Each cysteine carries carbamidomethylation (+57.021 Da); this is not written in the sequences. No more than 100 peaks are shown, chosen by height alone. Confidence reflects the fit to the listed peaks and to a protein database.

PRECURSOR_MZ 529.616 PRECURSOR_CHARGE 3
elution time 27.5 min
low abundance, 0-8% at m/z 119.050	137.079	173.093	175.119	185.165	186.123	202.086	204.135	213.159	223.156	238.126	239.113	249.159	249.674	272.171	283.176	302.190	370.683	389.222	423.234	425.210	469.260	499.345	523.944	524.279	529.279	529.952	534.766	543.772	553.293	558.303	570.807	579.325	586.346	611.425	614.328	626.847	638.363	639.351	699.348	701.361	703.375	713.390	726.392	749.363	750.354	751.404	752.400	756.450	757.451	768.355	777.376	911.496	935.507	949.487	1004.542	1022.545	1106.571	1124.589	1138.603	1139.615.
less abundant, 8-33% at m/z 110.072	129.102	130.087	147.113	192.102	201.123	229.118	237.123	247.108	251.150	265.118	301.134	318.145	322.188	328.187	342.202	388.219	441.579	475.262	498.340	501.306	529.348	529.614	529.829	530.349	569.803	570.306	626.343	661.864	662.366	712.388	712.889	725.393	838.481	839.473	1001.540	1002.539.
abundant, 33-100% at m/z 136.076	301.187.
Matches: {"YTALHYLSHLSPGK": 0.99}
Mods: none
Elemental formula: C74H111N19O20
Theoretical neutral mass: 1585.8253 Da
Matched intensity: 68%
Source protein: Quinone oxidoreductase-like protein 1 (CRYZL1, O95825)
Order not fixed by the main ion series: none
Annotation: 147.113 -> y1 | 204.135 -> y2 | 301.187 -> y3 | 388.219 -> y4 | 501.306 -> y5 | 638.363 -> y6 | 725.393 -> y7 | 838.481 -> y8 | 1001.540 -> y9 | 1138.603 -> y10 | 569.803 -> y10^2 | 626.343 -> y11^2 | 661.864 -> y12^2 | 441.579 -> y12^3 | 712.388 -> y13^2 | 475.262 -> y13^3 | 265.118 -> b2 | 749.363 -> b6 | 543.772 -> b9^2 | 129.102 -> y1-H2O | 130.087 -> y1-NH3 | 186.123 -> y2-H2O | 283.176 -> y3-H2O | 703.375 -> y13-H2O^2 | 247.108 -> b2-H2O | 318.145 -> b3-H2O | 534.766 -> b9-H2O^2 | 237.123 -> a2 | 523.944 -> parent-NH3^3 | 529.614 -> parent^3 | 173.093 -> internal TA | 201.123 -> internal LS | 223.156 -> internal LH-CO | 251.150 -> internal LH | 322.188 -> internal ALH | 423.234 -> internal TALH | 110.072 -> imm. H | 136.076 -> imm. Y | 137.079 -> imm. Y+i | 238.126 -> a2+i | 302.190 -> y3+i | 389.222 -> y4+i | 529.952 -> parent^3+i | 570.306 -> y10^2+i | 570.807 -> y10^2+2i | 626.847 -> y11^2+i | 662.366 -> y12^2+i | 712.889 -> y13^2+i | 713.390 -> y13^2+2i | 726.392 -> y7+i | 1002.539 -> y9+i | 1139.615 -> y10+i

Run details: organism=Homo sapiens. Sample details: run type: fraction series; strain: Hep3B; material: cells; health: hepatocellular carcinoma; method: Q Exactive, data-dependent LC-MS/MS; fraction: fraction 18. For these spectra the fragmentation method was HCD.